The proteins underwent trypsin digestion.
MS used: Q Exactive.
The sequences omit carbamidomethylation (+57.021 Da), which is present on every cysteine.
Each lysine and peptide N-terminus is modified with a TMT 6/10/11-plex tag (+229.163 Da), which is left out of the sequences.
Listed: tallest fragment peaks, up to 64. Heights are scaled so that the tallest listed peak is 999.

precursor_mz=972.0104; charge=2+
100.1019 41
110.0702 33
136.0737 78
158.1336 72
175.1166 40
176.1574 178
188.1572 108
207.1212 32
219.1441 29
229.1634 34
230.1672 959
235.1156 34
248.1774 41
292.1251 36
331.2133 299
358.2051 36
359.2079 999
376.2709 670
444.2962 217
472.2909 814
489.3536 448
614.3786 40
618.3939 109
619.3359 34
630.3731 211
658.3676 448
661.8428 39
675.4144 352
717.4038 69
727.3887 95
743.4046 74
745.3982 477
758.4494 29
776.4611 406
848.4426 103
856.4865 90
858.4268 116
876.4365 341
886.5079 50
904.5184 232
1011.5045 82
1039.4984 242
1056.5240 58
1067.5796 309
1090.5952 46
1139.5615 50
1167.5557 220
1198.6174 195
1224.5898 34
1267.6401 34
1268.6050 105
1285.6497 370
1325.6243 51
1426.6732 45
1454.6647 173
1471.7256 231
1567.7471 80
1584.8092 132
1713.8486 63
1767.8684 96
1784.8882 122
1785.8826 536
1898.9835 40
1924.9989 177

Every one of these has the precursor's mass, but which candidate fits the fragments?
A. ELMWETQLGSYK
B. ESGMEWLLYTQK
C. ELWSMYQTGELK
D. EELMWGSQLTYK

Select C (ELWSMYQTGELK). How many b and y ions match? 6 for A, 4 for B, 22 for C and 4 for D.

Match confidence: fairly high
Explained peaks: immonium Y at 136.0737, tag ion at 230.1672, internal YQ at 292.1251, a1 at 331.2133, b1 at 359.2079, y1 at 376.2709, a2 at 444.2962, b2 at 472.2909, y2 at 489.3536, y3 at 618.3939, a3 at 630.3731, b3 at 658.3676, y4 at 675.4144, a4 at 717.4038, b4-H2O at 727.3887, b4 at 745.3982, y5-H2O at 758.4494, y5 at 776.4611, a5 at 848.4426, b5-H2O at 858.4268, b5 at 876.4365, y6-H2O at 886.5079, y6 at 904.5184, a6 at 1011.5045, b6 at 1039.4984, y7 at 1067.5796, a7 at 1139.5615, b7 at 1167.5557, y8 at 1198.6174, y9-H2O at 1267.6401, b8 at 1268.6050, y9 at 1285.6497, b9 at 1325.6243, a10 at 1426.6732, b10 at 1454.6647, y10 at 1471.7256, b11 at 1567.7471, y11 at 1584.8092